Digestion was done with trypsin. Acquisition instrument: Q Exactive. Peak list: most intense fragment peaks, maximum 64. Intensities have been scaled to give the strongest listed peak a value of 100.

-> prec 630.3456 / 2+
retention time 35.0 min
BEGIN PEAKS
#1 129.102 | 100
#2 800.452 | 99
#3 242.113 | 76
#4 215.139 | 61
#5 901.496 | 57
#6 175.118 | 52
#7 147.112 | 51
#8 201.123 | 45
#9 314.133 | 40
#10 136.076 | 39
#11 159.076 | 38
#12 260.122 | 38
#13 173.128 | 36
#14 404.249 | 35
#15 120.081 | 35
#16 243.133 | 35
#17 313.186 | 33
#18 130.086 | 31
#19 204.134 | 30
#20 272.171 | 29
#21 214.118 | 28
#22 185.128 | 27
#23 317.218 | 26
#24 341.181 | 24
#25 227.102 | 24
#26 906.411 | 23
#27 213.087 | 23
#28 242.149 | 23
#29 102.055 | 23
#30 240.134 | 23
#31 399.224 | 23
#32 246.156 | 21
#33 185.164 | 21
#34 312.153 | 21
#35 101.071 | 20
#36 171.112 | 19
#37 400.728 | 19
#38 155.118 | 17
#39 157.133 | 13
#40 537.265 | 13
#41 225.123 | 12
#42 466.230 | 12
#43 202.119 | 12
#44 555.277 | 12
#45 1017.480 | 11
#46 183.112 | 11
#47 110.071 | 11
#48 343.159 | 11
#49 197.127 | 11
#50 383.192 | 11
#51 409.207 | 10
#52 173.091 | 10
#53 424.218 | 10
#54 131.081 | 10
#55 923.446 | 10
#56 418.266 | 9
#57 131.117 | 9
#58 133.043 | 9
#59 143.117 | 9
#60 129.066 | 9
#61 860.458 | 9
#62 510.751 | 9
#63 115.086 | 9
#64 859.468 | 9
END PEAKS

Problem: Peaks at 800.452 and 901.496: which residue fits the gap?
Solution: The gap comes to 101.044. The residue that fits is threonine (T), residue mass 101.048.

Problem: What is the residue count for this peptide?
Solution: Its length is 13 residues.

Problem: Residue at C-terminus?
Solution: Lysine, written K.

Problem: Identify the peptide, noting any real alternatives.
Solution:
- TGTVTPDVATAVK | 0.99

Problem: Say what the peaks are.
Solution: 129.102 [y_1-H2O]; 130.086 [y_1-NH3]; 131.081 [a_2]; 147.112 [y_1]; 159.076 [b_2]; 242.113 [b_3-H2O]; 260.122 [b_3]; 312.153 [int PDV]; 314.133 [int TPD]; 317.218 [y_3]; 341.181 [b_4-H2O]; 383.192 [int PDVA]; 399.224 [int TVTP]; 400.728 [y_8^2]; 418.266 [y_4]; 555.277 [int PDVATA]; 800.452 [y_8]; 901.496 [y_9]